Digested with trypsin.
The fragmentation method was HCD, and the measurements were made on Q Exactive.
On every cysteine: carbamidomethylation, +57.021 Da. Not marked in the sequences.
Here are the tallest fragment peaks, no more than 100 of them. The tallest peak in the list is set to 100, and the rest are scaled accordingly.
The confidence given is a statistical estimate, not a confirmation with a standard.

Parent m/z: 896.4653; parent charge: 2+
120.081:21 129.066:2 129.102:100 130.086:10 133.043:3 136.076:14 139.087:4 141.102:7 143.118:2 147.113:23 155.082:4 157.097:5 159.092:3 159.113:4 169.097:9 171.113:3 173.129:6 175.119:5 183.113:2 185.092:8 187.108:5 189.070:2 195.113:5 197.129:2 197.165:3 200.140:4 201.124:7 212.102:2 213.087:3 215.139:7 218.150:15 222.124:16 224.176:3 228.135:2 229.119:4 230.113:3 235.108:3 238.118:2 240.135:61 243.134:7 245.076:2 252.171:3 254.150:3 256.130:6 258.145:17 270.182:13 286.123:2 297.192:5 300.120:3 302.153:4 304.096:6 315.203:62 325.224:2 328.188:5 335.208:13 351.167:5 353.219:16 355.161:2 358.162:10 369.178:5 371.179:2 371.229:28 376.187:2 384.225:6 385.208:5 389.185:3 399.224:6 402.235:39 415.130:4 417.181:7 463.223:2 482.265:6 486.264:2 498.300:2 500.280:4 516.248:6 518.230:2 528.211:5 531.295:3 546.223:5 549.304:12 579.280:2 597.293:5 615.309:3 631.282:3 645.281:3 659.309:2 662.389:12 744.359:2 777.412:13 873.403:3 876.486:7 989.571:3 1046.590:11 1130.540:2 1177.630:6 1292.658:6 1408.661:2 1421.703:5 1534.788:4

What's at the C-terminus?
Lysine, symbol K.

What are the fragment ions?
- 147.113: y1
- 218.150: y2
- 315.203: y3
- 402.235: y4
- 549.304: y5
- 662.389: y6
- 777.412: y7
- 876.486: y8
- 989.571: y9
- 1046.590: y10
- 1177.630: y11
- 1292.658: y12
- 1421.703: y13
- 1534.788: y14
- 258.145: b2
- 371.229: b3
- 1130.540: b10
- 129.102: y1-18
- 130.086: y1-17
- 200.140: y2-18
- 201.124: y2-17
- 297.192: y3-18
- 384.225: y4-18
- 385.208: y4-17
- 531.295: y5-18
- 240.135: b2-18
- 353.219: b3-18
- 482.265: b4-18
- 597.293: b5-18
- 141.102: int. PA-28
- 143.118: int. GL-28
- 157.097: int. SP-28
- 169.097: int. PA
- 171.113: int. GL
- 185.092: int. SP
- 189.070: int. MG
- 215.139: int. LE-28
- 229.119: int. DL
- 235.108: int. FS
- 238.118: int. SPA-18
- 243.134: int. LE
- 245.076: int. ED
- 256.130: int. SPA
- 270.182: int. GLV
- 302.153: int. MGL
- 304.096: int. DMG
- 328.188: int. LVD
- 358.162: int. LED
- 376.187: int. DLF
- 417.181: int. DMGL
- 463.223: int. DLFS
- 120.081: F immonium

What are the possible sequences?
EKLEDMGLVDLFSPAK
Confidence in the match: firm, 99%